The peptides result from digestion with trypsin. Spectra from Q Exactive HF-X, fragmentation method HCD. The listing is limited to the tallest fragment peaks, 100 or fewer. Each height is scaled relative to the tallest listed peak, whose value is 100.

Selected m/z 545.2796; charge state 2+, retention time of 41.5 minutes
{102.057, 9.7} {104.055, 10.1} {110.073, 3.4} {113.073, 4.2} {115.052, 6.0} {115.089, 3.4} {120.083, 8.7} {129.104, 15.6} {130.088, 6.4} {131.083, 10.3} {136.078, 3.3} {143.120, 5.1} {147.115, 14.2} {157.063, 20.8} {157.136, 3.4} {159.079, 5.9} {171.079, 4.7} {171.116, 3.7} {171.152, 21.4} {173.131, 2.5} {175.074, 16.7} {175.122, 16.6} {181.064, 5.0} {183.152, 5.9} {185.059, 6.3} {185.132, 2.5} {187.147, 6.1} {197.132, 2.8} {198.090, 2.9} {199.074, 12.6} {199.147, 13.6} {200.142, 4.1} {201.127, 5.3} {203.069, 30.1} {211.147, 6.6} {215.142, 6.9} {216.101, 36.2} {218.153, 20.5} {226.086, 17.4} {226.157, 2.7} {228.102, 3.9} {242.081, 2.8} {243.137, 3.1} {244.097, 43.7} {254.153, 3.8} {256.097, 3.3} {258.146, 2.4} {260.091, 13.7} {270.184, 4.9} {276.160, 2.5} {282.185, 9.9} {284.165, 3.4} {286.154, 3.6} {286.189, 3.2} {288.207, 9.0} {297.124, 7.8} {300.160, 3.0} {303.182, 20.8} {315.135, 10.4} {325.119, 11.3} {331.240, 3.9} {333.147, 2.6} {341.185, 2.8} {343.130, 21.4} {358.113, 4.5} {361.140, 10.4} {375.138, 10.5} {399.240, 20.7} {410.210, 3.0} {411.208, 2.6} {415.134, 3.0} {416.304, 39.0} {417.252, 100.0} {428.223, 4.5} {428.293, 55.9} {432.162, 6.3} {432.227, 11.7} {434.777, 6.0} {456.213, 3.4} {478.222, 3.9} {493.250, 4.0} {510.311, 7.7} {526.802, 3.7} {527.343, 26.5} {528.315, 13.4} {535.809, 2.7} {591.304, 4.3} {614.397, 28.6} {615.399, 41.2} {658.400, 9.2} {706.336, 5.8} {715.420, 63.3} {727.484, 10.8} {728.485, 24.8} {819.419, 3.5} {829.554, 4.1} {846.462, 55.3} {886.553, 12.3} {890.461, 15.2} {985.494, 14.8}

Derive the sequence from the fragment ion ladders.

With m/z 545.2796 and charge 2+, the precursor has a neutral mass of 1088.545 Da.

The y ions, taken from the C-terminus, build up from water plus a proton (19.018):
y1 175.122: +156.104 = R
y2 303.182: +128.060 = Q
y3 432.227: +129.045 = E
y5 658.400: +226.173 = perhaps L/I + L/I
y6 715.420: +57.020 = G
y7 846.462: +131.042 = M
From the last y ion to the intact peptide (MH+): 243.09 = possibly D + Q, or E + N, or G + W

b fragments, read from the N-terminus, starting with one proton (1.007):
b2 244.097: +243.090 = possibly D + Q, or E + N, or G + W
b3 375.138: +131.041 = M
b4 432.162: +57.024 = G

These steps get as far as [243.090 Da]MG[226.173 Da]EQR, leaving the gaps open.

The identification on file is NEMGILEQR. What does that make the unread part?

243.090 Da is NE, whose residues add up to 243.086.
226.173 Da is IL, whose residues add up to 226.168.
The whole peptide comes to 1088.528 Da, against 1088.545 measured.

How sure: 99%
Peak assignments: {"102.057": "imm(E)", "104.055": "imm(M)", "175.122": "y_1", "216.101": "a_2", "226.086": "b_2-H2O", "244.097": "b_2", "286.154": "y_2-NH3", "303.182": "y_2", "358.113": "b_3-NH3", "375.138": "b_3", "415.134": "b_4-NH3", "432.162": "b_4", "432.227": "y_3", "658.400": "y_5", "715.420": "y_6", "846.462": "y_7"}
Apparently also in the isolation window: SDGTISVPIAK (2+, m/z 544.31): y_1 147.115, b_2 203.069, y_2 218.153, b_3 260.091, y_3 331.240, b_4 361.140, y_4 428.293, y_6 614.397, y_7 727.484